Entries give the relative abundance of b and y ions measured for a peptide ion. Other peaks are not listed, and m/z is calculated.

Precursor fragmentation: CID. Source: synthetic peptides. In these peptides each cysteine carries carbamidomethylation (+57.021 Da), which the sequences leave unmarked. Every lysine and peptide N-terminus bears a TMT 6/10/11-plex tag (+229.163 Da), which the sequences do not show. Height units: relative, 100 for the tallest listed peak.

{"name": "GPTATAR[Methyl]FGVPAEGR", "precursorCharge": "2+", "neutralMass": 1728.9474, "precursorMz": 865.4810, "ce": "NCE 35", "ions": [[287.192,6,"b1"],[361.183,2,"y3"],[384.244,2,"b2"],[432.220,2,"y4"],[485.292,4,"b3"],[523.303,3,"b8^2"],[529.273,33,"y5"],[537.296,2,"y10^2"],[551.814,3,"b9^2"],[556.329,9,"b4"],[587.820,9,"y11^2"],[601.348,10,"b10^2"],[623.339,5,"y12^2"],[628.341,7,"y6"],[649.875,4,"b11^2"],[657.377,17,"b5"],[685.363,26,"y7"],[722.389,13,"y14^2"],[728.414,16,"b6"],[749.914,63,"b13^2"],[778.425,30,"b14^2"],[832.431,43,"y8"],[898.531,15,"b7"],[1002.548,4,"y9"],[1045.599,8,"b8"],[1073.585,11,"y10"],[1102.621,9,"b9"],[1174.633,7,"y11"],[1201.689,35,"b10"],[1369.779,8,"b12"],[1443.770,4,"y14"],[1498.822,100,"b13"],[1555.843,23,"b14"]]}

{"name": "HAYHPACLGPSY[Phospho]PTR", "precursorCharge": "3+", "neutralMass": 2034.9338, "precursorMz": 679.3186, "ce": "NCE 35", "ions": [[301.168,3,"b3^2"],[367.229,4,"b1"],[369.698,28,"b4^2"],[373.219,8,"y3"],[400.671,7,"y6^2"],[418.224,7,"b5^2"],[429.181,2,"y7^2"],[438.266,11,"b2"],[453.743,45,"b6^2"],[485.723,2,"y8^2"],[533.758,39,"b7^2"],[565.739,6,"y9^2"],[590.300,40,"b8^2"],[601.330,38,"b3"],[616.249,10,"y4"],[618.811,40,"b9^2"],[649.784,100,"y11^2"],[667.337,28,"b10^2"],[703.281,5,"y5"],[710.853,20,"b11^2"],[718.313,3,"y12^2"],[738.388,94,"b4"],[799.845,3,"y13^2"],[800.334,51,"y6"],[832.368,6,"b12^2"],[835.441,2,"b5"],[857.355,80,"y7"],[906.478,6,"b6"],[931.418,14,"b14^2"],[970.439,23,"y8"],[1130.470,9,"y9"],[1179.593,2,"b8"],[1201.507,6,"y10"],[1236.615,2,"b9"],[1298.560,8,"y11"]]}

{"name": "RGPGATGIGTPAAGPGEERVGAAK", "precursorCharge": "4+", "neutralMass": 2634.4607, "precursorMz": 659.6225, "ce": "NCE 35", "ions": [[363.547,1,"y8^3"],[376.276,5,"y1"],[385.230,3,"b6^2"],[386.271,2,"b1"],[413.740,13,"b7^2"],[414.905,5,"y10^3"],[415.774,12,"y6^2"],[433.912,1,"y11^3"],[443.293,1,"b2"],[447.313,4,"y2"],[470.282,16,"b8^2"],[480.295,43,"y7^2"],[481.270,19,"y13^3"],[498.793,24,"b9^2"],[513.621,49,"y14^3"],[518.350,3,"y3"],[540.346,17,"b3"],[544.817,1,"y8^2"],[547.304,3,"y15^3"],[549.317,47,"b10^2"],[566.311,2,"y16^3"],[573.327,4,"y9^2"],[575.371,12,"y4"],[597.367,1,"b4"],[597.843,3,"b11^2"],[621.854,34,"y10^2"],[633.362,18,"b12^2"],[650.365,28,"y11^2"],[668.880,10,"b13^2"],[674.440,6,"y5"],[685.883,53,"y12^2"],[687.706,6,"b20^3"],[697.391,17,"b14^2"],[706.713,1,"b21^3"],[721.402,20,"y13^2"],[754.071,3,"b23^3"],[769.928,100,"y14^2"],[774.428,3,"b16^2"],[820.452,14,"y15^2"],[830.541,9,"y6"],[838.950,34,"b17^2"],[848.963,35,"y16^2"],[903.471,3,"b18^2"],[905.505,2,"y17^2"],[934.015,4,"y18^2"],[939.557,5,"b8"],[996.579,6,"b9"],[1097.095,1,"y22^2"],[1097.626,14,"b10"]]}

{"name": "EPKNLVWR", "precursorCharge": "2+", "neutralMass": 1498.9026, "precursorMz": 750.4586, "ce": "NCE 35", "ions": [[344.200,1,"y5^2"],[359.213,24,"b1"],[361.198,4,"y2"],[460.267,2,"y3"],[464.287,2,"b4^2"],[520.829,4,"b5^2"],[522.829,1,"y6^2"],[570.363,18,"b6^2"],[571.356,100,"y7^2"],[573.351,4,"y4"],[663.403,19,"b7^2"],[687.394,6,"y5"],[813.523,3,"b3"],[927.566,3,"b4"],[1040.651,4,"b5"],[1139.719,10,"b6"],[1141.704,57,"y7"],[1325.798,15,"b7"]]}

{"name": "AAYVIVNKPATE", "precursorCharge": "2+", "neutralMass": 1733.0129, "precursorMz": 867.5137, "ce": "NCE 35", "ions": [[301.207,7,"b1"],[372.244,12,"b2"],[417.198,4,"y4"],[535.308,26,"b3"],[550.829,2,"y8^2"],[634.376,37,"b4"],[659.418,49,"b8^2"],[681.895,3,"y10^2"],[707.945,5,"b9^2"],[717.414,2,"y11^2"],[743.463,40,"b10^2"],[747.460,22,"b5"],[774.456,13,"y5"],[793.987,100,"b11^2"],[846.529,47,"b6"],[888.499,20,"y6"],[960.572,8,"b7"],[987.567,11,"y7"],[1100.651,34,"y8"],[1199.720,14,"y9"],[1317.829,5,"b8"],[1362.783,9,"y10"],[1433.820,5,"y11"],[1485.919,1,"b10"]]}

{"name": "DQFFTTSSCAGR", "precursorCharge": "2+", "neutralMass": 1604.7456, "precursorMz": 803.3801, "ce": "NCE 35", "ions": [[232.140,1,"y2"],[303.178,5,"y3"],[319.140,1,"y6^2"],[345.197,94,"b1"],[463.208,11,"y4"],[473.256,59,"b2"],[550.240,16,"y5"],[620.324,86,"b3"],[637.272,31,"y6"],[738.320,44,"y7"],[767.393,78,"b4"],[839.368,70,"y8"],[868.440,53,"b5"],[969.488,37,"b6"],[986.436,83,"y9"],[1056.520,18,"b7"],[1133.504,68,"y10"],[1143.552,19,"b8"],[1261.563,100,"y11"],[1303.583,15,"b9"],[1374.620,13,"b10"],[1431.641,24,"b11"]]}